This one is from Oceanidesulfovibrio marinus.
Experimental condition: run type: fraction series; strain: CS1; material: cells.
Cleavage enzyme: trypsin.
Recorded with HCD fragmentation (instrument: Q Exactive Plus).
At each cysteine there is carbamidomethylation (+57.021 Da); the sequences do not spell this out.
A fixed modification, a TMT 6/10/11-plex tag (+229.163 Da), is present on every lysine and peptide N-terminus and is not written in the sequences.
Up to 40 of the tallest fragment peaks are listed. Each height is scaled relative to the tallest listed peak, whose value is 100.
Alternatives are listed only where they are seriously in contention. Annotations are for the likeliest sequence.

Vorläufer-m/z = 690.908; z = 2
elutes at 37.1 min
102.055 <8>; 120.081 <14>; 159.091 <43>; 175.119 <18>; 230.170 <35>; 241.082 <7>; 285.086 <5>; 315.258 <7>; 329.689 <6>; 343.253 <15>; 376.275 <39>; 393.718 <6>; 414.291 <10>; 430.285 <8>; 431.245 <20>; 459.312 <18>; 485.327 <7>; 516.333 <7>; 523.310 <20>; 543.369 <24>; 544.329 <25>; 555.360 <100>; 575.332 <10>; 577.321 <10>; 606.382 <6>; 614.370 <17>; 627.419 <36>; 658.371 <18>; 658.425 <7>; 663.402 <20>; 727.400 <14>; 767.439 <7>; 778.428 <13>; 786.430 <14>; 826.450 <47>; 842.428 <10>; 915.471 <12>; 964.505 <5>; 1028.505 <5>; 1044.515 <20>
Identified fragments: y5 555.360; b6 826.450; cleaved tag 230.170; y1 175.119; b4 614.370; b1 343.253; b2 414.291; E immonium 102.055; a1 315.258; y7 767.439; b3 485.327
Plausible peptides:
- LAAEPDPLAVR (prob. 99%)
Theoretical neutral mass: 1379.7976 Da
Share of listed intensity explained: 38%
Cleavages seen: 6 of 10
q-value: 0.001
Protein match: Aspartoacylase (E8L03_20120, A0ABX6NN76)
Likely interfering peptide: SGGLNQEEWDGFM(+15.99)K (3+, m/z 691.35): y1 376.275; b3 431.245; y2 523.310; b4 544.329; b5 658.371; y4 727.400; b6 786.430; y5 842.428; b7 915.471; y6 1028.505; b8 1044.515